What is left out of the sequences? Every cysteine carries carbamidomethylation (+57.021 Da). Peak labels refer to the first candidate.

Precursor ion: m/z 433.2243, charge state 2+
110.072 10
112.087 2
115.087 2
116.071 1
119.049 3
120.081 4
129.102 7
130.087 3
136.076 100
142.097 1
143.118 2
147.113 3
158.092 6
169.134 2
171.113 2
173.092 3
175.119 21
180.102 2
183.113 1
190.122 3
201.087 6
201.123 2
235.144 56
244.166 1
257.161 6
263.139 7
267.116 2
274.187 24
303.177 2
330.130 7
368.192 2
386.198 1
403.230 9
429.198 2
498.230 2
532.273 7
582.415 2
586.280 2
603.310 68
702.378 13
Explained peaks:
175.119,y1
274.187,y2
403.230,y3
532.273,y4
603.310,y5
702.378,y6
263.139,b2
158.092,y1-NH3
257.161,y2-NH3
586.280,y5-NH3
235.144,a2
143.118,internal VA-CO
171.113,internal VA
173.092,internal AE-CO
201.087,internal AE
330.130,internal AEE
429.198,internal VAEE
112.087,Imm-R-NH3
136.076,Imm-Y
Best hit: YVAEEVR
Posterior probability: 99%
Not ruled out: nothing close
Modifications: none; Precursor mass error: -0.1 ppm; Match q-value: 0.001; From protein: Integrator complex subunit 1 isoform X1 (LOC118275732, A0A9R0EVC6); Residues whose order the peaks leave open: none

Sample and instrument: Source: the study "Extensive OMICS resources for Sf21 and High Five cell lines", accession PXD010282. Organisms in this study: Spodoptera frugiperda and Trichoplusia ni. Experimental condition: strain: Sf21; material: cells; extract: tryptic peptides, high pH reversed-phase prefractionated; method: MaxQuant Andromeda peak list, HCD FTMS. The proteins were cleaved with trypsin. Charge deconvolution was applied to those fragments whose charge was readable.